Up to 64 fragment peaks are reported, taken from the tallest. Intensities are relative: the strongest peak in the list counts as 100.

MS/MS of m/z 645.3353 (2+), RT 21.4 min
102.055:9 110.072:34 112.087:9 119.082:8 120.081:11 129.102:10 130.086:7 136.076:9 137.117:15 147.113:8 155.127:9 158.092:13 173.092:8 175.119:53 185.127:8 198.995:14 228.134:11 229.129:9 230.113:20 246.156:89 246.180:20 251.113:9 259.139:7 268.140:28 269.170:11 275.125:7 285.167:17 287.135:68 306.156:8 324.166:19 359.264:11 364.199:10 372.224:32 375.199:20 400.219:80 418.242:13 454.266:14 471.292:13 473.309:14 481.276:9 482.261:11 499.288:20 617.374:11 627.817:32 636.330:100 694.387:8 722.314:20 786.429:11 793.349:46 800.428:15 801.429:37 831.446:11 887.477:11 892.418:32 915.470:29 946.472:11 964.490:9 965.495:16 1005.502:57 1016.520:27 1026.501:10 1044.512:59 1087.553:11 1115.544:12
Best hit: QRLVASMEEAR [very strong, 99%]
Elemental formula: C52H92N18O18S
Calculated monoisotopic mass: 1288.6558 Da
Precursor error: +0.2 ppm
From protein: Plectin (PLEC, Q15149)
Organism: Homo sapiens
Peak annotations:
* 175.119 = y1
* 246.156 = y2
* 375.199 = y3
* 722.314 = y6
* 793.349 = y7
* 892.418 = y8
* 1005.502 = y9
* 285.167 = b2
* 786.429 = b7
* 915.470 = b8
* 1044.512 = b9
* 1115.544 = b10
* 158.092 = y1-17
* 229.129 = y2-17
* 268.140 = b2-17
* 1026.501 = b9-18
* 887.477 = a8
* 1016.520 = a9
* 1087.553 = a10
* 636.330 = prec-18(2+)
* 102.055 = E immonium
* 112.087 = R-17 immonium

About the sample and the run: Sampled organism(s): Homo sapiens. The sample: strain: HEK293; material: cells; extract: total proteome; method: SILAC labelling; fraction: 03. Digestion was done with trypsin. MS2 fragmentation method: HCD.